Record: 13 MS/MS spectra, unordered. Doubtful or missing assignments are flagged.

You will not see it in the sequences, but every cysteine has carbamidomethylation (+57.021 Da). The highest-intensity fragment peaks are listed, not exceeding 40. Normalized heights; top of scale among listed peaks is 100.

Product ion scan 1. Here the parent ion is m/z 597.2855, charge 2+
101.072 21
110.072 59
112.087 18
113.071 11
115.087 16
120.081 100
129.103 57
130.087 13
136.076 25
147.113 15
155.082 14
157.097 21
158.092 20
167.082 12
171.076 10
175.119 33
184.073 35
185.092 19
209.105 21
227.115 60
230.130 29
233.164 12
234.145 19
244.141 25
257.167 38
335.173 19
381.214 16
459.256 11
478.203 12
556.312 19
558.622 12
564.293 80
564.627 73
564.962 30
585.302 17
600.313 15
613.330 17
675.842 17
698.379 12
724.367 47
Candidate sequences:
  QS(+79.97)SILGFFSK (0.55)
  QSS(+79.97)ILGFFSK (0.45)
Positional isomers that this scan does not fully resolve.
Species: Neurospora crassa
Observed mass: 1192.556 Da
Peak assignments (top candidate): a1 101.072; imm. F 120.081; y1-H2O 129.103; y1-NH3 130.087; y1 147.113; y2 234.145; y3 381.214; y5 585.302

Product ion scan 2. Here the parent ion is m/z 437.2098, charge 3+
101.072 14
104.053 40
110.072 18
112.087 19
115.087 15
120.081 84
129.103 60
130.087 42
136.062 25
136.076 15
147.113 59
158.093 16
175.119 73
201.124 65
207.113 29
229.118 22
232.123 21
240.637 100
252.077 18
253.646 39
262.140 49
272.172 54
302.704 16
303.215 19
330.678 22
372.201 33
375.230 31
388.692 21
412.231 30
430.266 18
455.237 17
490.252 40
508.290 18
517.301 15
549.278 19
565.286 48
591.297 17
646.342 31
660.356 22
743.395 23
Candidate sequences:
  RQTS(+79.97)PGIDLDK (0.80)
  RQT(+79.97)SPGIDLDK (0.20)
Positional isomers that this scan does not fully resolve.
Species: Neurospora crassa
Observed mass: 1308.608 Da
Peak assignments (top candidate): imm. Q 101.072; imm. R-NH3 112.087; y1-H2O 129.103; y1-NH3 130.087; y1 147.113; y2 262.140; y6++ 330.678; b4-H3PO4 455.237; y4 490.252; y6 660.356

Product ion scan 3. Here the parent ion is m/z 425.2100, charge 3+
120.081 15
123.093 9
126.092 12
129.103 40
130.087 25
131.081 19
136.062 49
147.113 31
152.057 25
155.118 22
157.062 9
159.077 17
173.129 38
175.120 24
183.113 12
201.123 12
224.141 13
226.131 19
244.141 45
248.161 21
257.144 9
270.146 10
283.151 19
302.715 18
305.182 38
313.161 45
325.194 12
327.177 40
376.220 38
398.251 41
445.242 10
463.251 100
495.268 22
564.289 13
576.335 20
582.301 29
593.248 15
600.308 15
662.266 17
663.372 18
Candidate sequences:
  RSS(+79.97)LSSLSAGTK (0.70)
  RS(+79.97)SLSSLSAGTK (0.20)
  RSSLS(+79.97)SLSAGTK (0.10)
Positional isomers that this scan does not fully resolve.
Species: Neurospora crassa
Observed mass: 1272.608 Da
Peak assignments (top candidate): y1-H2O 129.103; y1-NH3 130.087; SA-CO internal 131.081; y1 147.113; SA internal 159.077; LS-CO internal 173.129; LS-H2O internal 183.113; LS internal 201.123; b2-H2O 226.131; b2 244.141; y2 248.161; b5-H3PO4++ 257.144; y3 305.182; b3-H3PO4 313.161; y4 376.220; y5-H2O 445.242; y5 463.251; y6 576.335; b5-H2O 593.248; b6-H3PO4 600.308; y7 663.372

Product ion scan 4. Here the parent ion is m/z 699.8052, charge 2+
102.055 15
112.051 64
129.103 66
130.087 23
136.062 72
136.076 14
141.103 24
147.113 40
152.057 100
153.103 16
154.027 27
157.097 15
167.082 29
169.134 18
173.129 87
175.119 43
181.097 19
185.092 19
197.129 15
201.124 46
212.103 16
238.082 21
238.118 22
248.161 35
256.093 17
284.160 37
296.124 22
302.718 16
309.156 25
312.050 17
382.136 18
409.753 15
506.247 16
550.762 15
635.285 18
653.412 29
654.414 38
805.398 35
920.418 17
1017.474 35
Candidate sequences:
  SLT(+79.97)PDGLEEETK (0.99)
Calculated monoisotopic mass: 1397.5963 Da
Bond coverage: 8 of 11
Species: Neurospora crassa
Observed mass: 1397.596 Da
Residues whose order the peaks leave open: S1-L2, G6-L7
Peak assignments: imm. E 102.055; y1-H2O 129.103; y1-NH3 130.087; y1 147.113; a2 173.129; b2 201.124; y2 248.161; b3-H3PO4 284.160; b3 382.136; y4 506.247; y10-H3PO4++ 550.762; y5 635.285; y7 805.398; y8 920.418; y9 1017.474

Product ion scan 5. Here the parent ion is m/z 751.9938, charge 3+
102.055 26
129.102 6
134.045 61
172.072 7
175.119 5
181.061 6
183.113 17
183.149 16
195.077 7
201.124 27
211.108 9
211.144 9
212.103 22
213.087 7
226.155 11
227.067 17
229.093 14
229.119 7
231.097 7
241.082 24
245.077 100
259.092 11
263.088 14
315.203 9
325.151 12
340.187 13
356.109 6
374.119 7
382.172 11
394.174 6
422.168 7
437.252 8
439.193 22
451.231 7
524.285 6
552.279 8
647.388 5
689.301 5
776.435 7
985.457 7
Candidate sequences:
  EVNGGLAS(+79.97)GVAT(+79.97)PKPNPLEED (0.60)
Observed mass: 2252.960 Da
Peak assignments: a1 102.055; y1 134.045; NG internal 172.072; PL-CO internal 183.149; a2 201.124; b2-H2O 211.108; PL internal 211.144; PN internal 212.103; PK internal 226.155; NGG internal 229.093; b2 229.119; EE-CO internal 231.097; EE-H2O internal 241.082; y2-H2O 245.077; EE internal 259.092; y2 263.088; b3-H2O 325.151; PLE internal 340.187; y3-H2O 374.119; b4-H2O 382.172; PKPN internal 437.252; b5-H2O 439.193; b6-H2O 552.279; PKPNPL internal 647.388

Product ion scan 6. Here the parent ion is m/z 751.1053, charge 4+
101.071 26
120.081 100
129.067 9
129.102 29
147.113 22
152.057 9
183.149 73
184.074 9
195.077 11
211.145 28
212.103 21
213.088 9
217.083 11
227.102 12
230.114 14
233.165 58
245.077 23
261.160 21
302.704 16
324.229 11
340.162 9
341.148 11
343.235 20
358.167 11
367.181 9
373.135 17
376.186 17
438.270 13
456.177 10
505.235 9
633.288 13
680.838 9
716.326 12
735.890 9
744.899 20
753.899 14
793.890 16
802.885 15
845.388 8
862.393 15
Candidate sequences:
  FLDEQTQPILNPETEKTSRPS(+79.97)S(+79.97)PVK (0.20)
  FLDEQTQPILNPETEKTS(+79.97)RPSS(+79.97)PVK (0.20)
  FLDEQTQPILNPET(+79.97)EKTSRPSS(+79.97)PVK (0.15)
  FLDEQTQPILNPETEKT(+79.97)SRPSS(+79.97)PVK (0.15)
Positional isomers that this scan does not fully resolve.
Observed mass: 3000.392 Da
Peak assignments (top candidate): imm. Q 101.071; imm. F 120.081; y1-H2O 129.102; y1 147.113; a2 233.165; b2 261.160; PIL internal 324.229; NPE internal 341.148; y3 343.235; DEQ internal 373.135; b3 376.186; PILN internal 438.270; b4 505.235; b5 633.288; b6-H2O 716.326; y14-H3PO4++ 802.885; b7 862.393

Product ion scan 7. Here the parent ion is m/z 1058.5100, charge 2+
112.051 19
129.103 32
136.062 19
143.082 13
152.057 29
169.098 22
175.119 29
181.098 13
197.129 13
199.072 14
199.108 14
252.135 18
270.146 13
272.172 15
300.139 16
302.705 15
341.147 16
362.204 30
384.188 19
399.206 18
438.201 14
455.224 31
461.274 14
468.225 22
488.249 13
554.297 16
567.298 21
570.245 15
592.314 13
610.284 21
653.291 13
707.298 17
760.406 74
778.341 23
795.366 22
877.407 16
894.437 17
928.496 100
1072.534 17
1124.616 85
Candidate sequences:
  AAT(+79.97)DPTANAVPVPAPAMVTGGK (0.65)
  AATDPT(+79.97)ANAVPVPAPAMVTGGK (0.30)
Positional isomers that this scan does not fully resolve.
Species: Neurospora crassa
Observed mass: 2115.005 Da
Peak assignments (top candidate): y1-H2O 129.103; b2 143.082; PA internal 169.098; PT-H2O internal 181.098; VP internal 197.129; PT internal 199.108; PTA-H2O internal 252.135; PTA internal 270.146; PAM internal 300.139; b4-H3PO4 341.147; y4 362.204; PTAN internal 384.188; PAMV internal 399.206; b5-H3PO4 438.201; PTANA internal 455.224; y5 461.274; y12-NH3++ 554.297; PAPAMV internal 567.298; y6 592.314; b7-H3PO4 610.284; y8 760.406; b9-H3PO4 795.366; b10-H3PO4 894.437; y10 928.496; y12 1124.616

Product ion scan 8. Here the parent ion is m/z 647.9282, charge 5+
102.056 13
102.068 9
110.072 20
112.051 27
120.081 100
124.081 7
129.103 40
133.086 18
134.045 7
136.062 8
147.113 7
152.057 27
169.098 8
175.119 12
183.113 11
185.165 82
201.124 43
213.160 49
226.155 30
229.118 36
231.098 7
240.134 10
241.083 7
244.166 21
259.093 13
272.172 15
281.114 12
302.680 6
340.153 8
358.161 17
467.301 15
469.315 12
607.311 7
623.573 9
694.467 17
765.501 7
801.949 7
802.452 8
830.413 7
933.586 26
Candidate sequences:
  VLVEEVEDEDLHKPVSSSET(+79.97)PAAPKPKPK (0.40)
  VLVEEVEDEDLHKPVS(+79.97)SSETPAAPKPKPK (0.15)
  VLVEEVEDEDLHKPVSS(+79.97)SETPAAPKPKPK (0.15)
  VLVEEVEDEDLHKPVSSS(+79.97)ETPAAPKPKPK (0.15)
Positional isomers that this scan does not fully resolve.
Species: Neurospora crassa
Observed mass: 3234.605 Da
Peak assignments (top candidate): imm. E 102.056; imm. H 110.072; y1-H2O 129.103; y1 147.113; a2 185.165; b2 213.160; y2-H2O 226.155; PAA internal 240.134; y2 244.166; VEE-H2O internal 340.153; VEE internal 358.161; y9++ 467.301; y4 469.315; y6 694.467; y7 765.501; y16-H3PO4++ 801.949; y16-H3PO4++ isotope 802.452; y9 933.586

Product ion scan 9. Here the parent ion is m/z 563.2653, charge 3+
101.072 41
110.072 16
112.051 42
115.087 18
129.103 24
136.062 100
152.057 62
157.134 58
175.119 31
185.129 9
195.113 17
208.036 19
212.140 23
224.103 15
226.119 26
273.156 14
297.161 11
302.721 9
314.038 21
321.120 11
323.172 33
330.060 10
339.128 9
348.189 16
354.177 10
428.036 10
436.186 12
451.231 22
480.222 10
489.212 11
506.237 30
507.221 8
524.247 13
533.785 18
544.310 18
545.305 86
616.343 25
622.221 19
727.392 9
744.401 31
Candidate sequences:
  QGTS(+79.97)PAPPQQAPTTAR (0.80)
  QGT(+79.97)SPAPPQQAPTTAR (0.10)
Positional isomers that this scan does not fully resolve.
Species: Neurospora crassa
Observed mass: 1686.774 Da
Peak assignments (top candidate): a1 101.072; y1 175.119; y5++ 273.156; PPQ internal 323.172; PQQ internal 354.177; PPQQ internal 451.231; b6-H3PO4 524.247; y10++ 533.785; y5 545.305; y6 616.343; b6 622.221; y7 744.401

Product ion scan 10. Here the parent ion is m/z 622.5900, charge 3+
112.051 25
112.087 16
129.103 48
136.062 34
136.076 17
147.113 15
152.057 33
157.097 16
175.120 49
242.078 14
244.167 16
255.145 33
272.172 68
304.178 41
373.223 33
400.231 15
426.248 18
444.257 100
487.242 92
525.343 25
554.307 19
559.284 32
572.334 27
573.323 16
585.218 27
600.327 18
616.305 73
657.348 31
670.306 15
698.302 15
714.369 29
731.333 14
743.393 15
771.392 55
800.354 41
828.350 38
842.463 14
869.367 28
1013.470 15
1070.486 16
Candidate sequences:
  RFS(+79.97)NLGGGVS(+79.97)DGDATPR (0.99)
Calculated monoisotopic mass: 1864.7506 Da
Bond coverage: 11 of 16
Species: Neurospora crassa
Observed mass: 1864.748 Da
Residues whose order the peaks leave open: R1-F2, S3-N4, V9-S10
Peak assignments: imm. R-NH3 112.087; GV-CO internal 129.103; GV internal 157.097; y1 175.120; y2-NH3 255.145; y2 272.172; b2 304.178; y3 373.223; y4-H2O 426.248; y4 444.257; b4-H3PO4 487.242; y5 559.284; b4 585.218; b5-H3PO4 600.327; y6 616.305; b6-H3PO4 657.348; a5 670.306; b5 698.302; b7-H3PO4 714.369; y7 731.333; b8-H3PO4 771.392; y8-H3PO4 800.354; b8 869.367; y11-H3PO4 1013.470; y12-H3PO4 1070.486

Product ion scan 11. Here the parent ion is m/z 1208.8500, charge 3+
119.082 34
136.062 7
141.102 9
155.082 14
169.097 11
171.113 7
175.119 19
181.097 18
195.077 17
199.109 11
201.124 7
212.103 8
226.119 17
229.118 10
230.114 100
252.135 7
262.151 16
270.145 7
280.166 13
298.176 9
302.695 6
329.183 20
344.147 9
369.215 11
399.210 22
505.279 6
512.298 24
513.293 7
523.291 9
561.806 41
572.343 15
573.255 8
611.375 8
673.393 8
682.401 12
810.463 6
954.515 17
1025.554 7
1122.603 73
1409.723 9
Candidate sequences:
  TQVEDLDNSSDDESDIEAGDS(+79.97)SLPAGSQAVIHSR (0.30)
  TQVEDLDNSSDDESDIEAGDSS(+79.97)LPAGSQAVIHSR (0.15)
  TQVEDLDNSSDDES(+79.97)DIEAGDSSLPAGSQAVIHSR (0.15)
  TQVEDLDNS(+79.97)SDDESDIEAGDSSLPAGSQAVIHSR (0.15)
Positional isomers that this scan does not fully resolve.
Observed mass: 3623.528 Da
Peak assignments (top candidate): PA-CO internal 141.102; PA internal 169.097; AV internal 171.113; y1 175.119; SL internal 201.124; b2-H2O 212.103; PAG internal 226.119; VE internal 229.118; b2 230.114; y2 262.151; SLP-H2O internal 280.166; SLP internal 298.176; b3 329.183; VED internal 344.147; SLPA internal 369.215; y3 399.210; y4 512.298; y11++ 561.806; b5 573.255; y6 682.401; y7 810.463; y9 954.515; y10 1025.554; y11 1122.603

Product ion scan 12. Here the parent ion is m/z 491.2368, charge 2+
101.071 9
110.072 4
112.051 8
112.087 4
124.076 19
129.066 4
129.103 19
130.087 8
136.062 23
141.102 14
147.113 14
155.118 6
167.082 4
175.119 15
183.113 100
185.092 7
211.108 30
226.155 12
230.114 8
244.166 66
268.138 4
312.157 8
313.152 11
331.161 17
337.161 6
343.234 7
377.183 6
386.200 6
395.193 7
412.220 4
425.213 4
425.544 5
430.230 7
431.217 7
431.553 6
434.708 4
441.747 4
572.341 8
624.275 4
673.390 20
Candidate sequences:
  (+42.01)-S(+79.97)VTTQVPK (0.99)
Calculated monoisotopic mass: 980.4580 Da
Bond coverage: 5 of 7
Species: Neurospora crassa
Observed mass: 980.459 Da
Residues whose order the peaks leave open: S1-V2, T4-Q5
Peak assignments: imm. Q 101.071; y1-H2O 129.103; y1-NH3 130.087; y1 147.113; b2-H3PO4 211.108; y2-H2O 226.155; y2 244.166; b3-H3PO4 312.157; TTQ-H2O internal 313.152; TTQ internal 331.161; y3 343.234; VTTQ internal 430.230; y5 572.341; y6 673.390

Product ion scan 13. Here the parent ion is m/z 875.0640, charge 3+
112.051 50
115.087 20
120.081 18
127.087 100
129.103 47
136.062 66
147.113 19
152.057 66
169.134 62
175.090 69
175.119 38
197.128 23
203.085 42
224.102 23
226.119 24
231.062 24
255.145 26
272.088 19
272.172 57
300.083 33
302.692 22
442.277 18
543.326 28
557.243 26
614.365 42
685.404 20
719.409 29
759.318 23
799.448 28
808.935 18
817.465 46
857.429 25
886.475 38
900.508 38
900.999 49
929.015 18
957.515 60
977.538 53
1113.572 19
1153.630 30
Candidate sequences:
  AMSDS(+79.97)PGPS(+79.97)PVRQPVASNAATGIPR (0.80)
  AMS(+79.97)DSPGPS(+79.97)PVRQPVASNAATGIPR (0.20)
Positional isomers that this scan does not fully resolve.
Species: Neurospora crassa
Observed mass: 2622.170 Da
Peak assignments (top candidate): PV-CO internal 169.134; a2 175.090; y1 175.119; PV internal 197.128; b2 203.085; QP internal 226.119; y2-NH3 255.145; y2 272.172; y4 442.277; y5 543.326; y6 614.365; y7 685.404; y14++ 719.409; y8 799.448; y16-NH3++ 808.935; y16++ 817.465; y9 886.475; y18-H3PO4++ 900.508; y19-H3PO4++ 929.015; y10 957.515; y20-H3PO4++ 977.538; y12 1153.630

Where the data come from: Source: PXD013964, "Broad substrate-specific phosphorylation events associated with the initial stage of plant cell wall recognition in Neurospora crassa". Derived from Neurospora crassa. The protease here was trypsin. The instrument was Q Exactive.